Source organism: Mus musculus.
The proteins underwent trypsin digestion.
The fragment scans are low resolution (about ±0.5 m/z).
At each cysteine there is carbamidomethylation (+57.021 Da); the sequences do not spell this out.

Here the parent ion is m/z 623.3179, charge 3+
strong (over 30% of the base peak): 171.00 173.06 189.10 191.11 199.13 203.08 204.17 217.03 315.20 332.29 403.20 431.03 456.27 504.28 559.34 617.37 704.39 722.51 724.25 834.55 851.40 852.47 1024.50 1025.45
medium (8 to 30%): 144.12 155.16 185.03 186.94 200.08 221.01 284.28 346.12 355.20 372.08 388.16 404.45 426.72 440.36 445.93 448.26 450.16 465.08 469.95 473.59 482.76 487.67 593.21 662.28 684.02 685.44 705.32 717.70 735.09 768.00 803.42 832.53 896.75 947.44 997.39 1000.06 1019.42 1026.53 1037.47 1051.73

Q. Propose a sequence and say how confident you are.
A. SEETKQNEAFSLTAKGK (firm, 99%)

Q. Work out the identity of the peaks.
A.
- 189.10: a2+
- 217.03: b2+
- 332.29: y3+
- 346.12: b3+
- 403.20: y4+
- 426.72: y8++
- 473.59: b8++
- 504.28: y5+
- 617.37: y6+
- 704.39: y7+
- 705.32: y7+ isotope
- 851.40: y8+

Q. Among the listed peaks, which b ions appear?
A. b2, b3 and b8.